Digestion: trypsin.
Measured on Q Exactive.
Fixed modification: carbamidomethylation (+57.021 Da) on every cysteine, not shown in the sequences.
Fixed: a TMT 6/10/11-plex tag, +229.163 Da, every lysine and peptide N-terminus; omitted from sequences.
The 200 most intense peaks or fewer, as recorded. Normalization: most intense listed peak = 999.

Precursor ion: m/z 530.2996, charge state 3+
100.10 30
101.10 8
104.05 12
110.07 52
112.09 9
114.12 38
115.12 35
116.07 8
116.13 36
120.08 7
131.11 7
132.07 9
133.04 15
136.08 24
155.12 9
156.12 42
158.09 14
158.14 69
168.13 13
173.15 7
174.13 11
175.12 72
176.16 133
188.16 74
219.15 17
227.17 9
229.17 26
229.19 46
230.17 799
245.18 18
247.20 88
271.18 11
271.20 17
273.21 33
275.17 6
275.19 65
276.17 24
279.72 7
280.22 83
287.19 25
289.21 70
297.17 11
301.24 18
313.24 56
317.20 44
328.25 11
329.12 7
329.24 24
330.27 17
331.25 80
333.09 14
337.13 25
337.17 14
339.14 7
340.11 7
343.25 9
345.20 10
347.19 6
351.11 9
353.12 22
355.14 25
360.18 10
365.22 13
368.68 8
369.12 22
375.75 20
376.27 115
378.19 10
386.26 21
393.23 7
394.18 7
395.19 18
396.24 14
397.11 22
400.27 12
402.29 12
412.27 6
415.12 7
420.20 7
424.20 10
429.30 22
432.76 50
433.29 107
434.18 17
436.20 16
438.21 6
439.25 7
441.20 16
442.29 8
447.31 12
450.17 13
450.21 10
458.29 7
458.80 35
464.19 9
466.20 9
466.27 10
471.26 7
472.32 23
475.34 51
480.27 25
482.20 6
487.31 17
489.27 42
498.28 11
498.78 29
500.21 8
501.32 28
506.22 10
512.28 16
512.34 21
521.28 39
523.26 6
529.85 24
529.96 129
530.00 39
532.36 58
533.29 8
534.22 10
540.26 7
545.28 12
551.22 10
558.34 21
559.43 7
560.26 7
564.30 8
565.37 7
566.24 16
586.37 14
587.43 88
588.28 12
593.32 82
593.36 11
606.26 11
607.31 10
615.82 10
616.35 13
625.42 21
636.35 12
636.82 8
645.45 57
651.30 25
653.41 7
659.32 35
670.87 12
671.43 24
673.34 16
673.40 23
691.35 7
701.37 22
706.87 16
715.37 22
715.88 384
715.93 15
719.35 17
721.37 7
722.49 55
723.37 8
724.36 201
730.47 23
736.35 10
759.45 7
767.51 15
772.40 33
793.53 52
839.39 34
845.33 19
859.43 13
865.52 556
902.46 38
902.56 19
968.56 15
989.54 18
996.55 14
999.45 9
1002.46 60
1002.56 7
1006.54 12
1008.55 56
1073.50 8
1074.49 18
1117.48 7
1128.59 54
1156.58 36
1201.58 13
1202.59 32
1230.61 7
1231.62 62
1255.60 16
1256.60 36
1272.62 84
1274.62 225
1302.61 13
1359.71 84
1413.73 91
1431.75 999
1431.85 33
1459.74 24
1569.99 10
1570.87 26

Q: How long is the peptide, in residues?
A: Peptide length = 7 residues.

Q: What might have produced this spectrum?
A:
1) KYDMCGK: 0.99

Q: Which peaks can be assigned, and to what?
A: 376.27 y1; 433.29 y2; 593.32 y3; 297.17 y3²⁺; 724.36 y4; 839.39 y5; 420.20 y5²⁺; 1002.46 y6; 587.43 b1; 375.75 b2²⁺; 865.52 b3; 996.55 b4; 498.78 b4²⁺; 1156.58 b5; 607.31 b6²⁺; 559.43 a1; 722.49 a2; 968.56 a4; 1128.59 a5; 104.05 immonium M; 133.04 immonium C(cam); 136.08 immonium Y; 230.17 cleaved tag

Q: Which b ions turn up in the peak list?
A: b1, b2, b3, b4, b5 and b6.

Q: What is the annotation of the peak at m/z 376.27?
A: The peak at m/z 376.27 is the ion y1, which here means the last residue (K), charge 1+.

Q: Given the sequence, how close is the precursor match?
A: Error +3.0 ppm vs. calculated m/z 530.2980.